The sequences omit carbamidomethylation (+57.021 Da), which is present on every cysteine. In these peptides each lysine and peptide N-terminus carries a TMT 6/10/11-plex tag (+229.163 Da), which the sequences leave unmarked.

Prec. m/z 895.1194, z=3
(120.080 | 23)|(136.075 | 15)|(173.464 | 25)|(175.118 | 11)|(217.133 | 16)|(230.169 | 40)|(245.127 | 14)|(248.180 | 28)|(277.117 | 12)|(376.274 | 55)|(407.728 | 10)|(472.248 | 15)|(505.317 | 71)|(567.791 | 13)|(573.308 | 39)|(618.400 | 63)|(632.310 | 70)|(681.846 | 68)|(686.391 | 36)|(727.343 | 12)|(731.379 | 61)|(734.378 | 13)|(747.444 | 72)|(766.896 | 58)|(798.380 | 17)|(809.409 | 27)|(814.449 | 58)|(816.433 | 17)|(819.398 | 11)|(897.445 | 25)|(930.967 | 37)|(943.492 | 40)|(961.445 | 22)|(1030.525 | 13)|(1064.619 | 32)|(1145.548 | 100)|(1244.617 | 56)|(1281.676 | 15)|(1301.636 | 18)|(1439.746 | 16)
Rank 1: VEDLQESDVGTGCGLFEIEK
Assignment confidence: 0.99
Close rivals: none close
Modified residues: only the fixed ones
Theoretical neutral mass: 2682.3464 Da
Precursor mass error: -3.7 ppm
Intensity explained: 56%
Cleavages seen: 14 of 19
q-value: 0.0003
Taxon: Chaetomium thermophilum
Measured neutral mass: 2682.336 Da
Order not shown by the fragments: V1-D3, G12-C13, G14-F16
Assigned peaks:
376.274	y1
505.317	y2
618.400	y3
747.444	y4
1064.619	y7
1281.676	y9
1439.746	y11
573.308	b3
686.391	b4
814.449	b5
943.492	b6
1030.525	b7
1145.548	b8
1244.617	b9
1301.636	b10
277.117	int. FE
120.080	imm. F
230.169	intact tag

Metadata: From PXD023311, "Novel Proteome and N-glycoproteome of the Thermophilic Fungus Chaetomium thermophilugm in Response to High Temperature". Sample source (organism): Thermochaetoides thermophila. Conditions of this sample: strain: CGMCC 3.17990; material: mycelium; medium: CCM medium; time: 3 days growth; temperature: 30, 50 and 55 °C mixed in one TMT set; fraction: 7. The proteins had been digested by trypsin. The measurements used Q Exactive Plus as the mass spectrometer and HCD for fragmentation.